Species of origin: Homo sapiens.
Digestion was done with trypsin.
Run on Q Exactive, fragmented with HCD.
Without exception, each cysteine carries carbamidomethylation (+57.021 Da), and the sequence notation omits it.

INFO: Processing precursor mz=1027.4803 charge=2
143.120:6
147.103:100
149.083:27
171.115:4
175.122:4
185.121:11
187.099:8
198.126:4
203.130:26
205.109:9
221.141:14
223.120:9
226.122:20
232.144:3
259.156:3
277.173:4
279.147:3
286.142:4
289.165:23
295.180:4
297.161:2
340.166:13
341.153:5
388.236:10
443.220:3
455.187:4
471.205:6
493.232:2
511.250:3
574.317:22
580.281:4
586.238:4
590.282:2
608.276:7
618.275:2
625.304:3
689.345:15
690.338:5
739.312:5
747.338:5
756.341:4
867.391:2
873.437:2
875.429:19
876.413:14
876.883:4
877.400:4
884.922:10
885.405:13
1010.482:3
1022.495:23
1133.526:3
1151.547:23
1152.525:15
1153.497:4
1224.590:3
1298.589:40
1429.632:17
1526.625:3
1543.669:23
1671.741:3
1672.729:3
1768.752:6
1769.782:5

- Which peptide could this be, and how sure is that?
  GIDPQNMFEFWDWVGGR
ID confidence: 99%

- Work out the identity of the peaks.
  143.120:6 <a2>
147.103:100 <unknown>
149.083:27 <unknown>
171.115:4 <b2>
175.122:4 <y1>
185.121:11 <unknown>
187.099:8 <unknown>
198.126:4 <internal PQ-28>
203.130:26 <unknown>
205.109:9 <unknown>
221.141:14 <unknown>
223.120:9 <unknown>
226.122:20 <internal PQ>
232.144:3 <y2>
259.156:3 <unknown>
277.173:4 <unknown>
279.147:3 <unknown>
286.142:4 <b3>
289.165:23 <y3>
295.180:4 <unknown>
297.161:2 <unknown>
340.166:13 <internal PQN>
341.153:5 <unknown>
388.236:10 <y4>
443.220:3 <unknown>
455.187:4 <unknown>
471.205:6 <internal PQNM>
493.232:2 <unknown>
511.250:3 <b5>
574.317:22 <y5>
580.281:4 <unknown>
586.238:4 <unknown>
590.282:2 <unknown>
608.276:7 <b6-17>
618.275:2 <internal PQNMF>
625.304:3 <b6>
689.345:15 <y6>
690.338:5 <unknown>
739.312:5 <b7-17>
747.338:5 <unknown>
756.341:4 <b7>
867.391:2 <unknown>
873.437:2 <unknown>
875.429:19 <y7>
876.413:14 <unknown>
876.883:4 <unknown>
877.400:4 <unknown>
884.922:10 <y14^2>
885.405:13 <b8-18>
1010.482:3 <unknown>
1022.495:23 <y8>
1133.526:3 <y9-18>
1151.547:23 <y9>
1152.525:15 <unknown>
1153.497:4 <unknown>
1224.590:3 <unknown>
1298.589:40 <y10>
1429.632:17 <y11>
1526.625:3 <unknown>
1543.669:23 <y12>
1671.741:3 <y13>
1672.729:3 <unknown>
1768.752:6 <unknown>
1769.782:5 <unknown>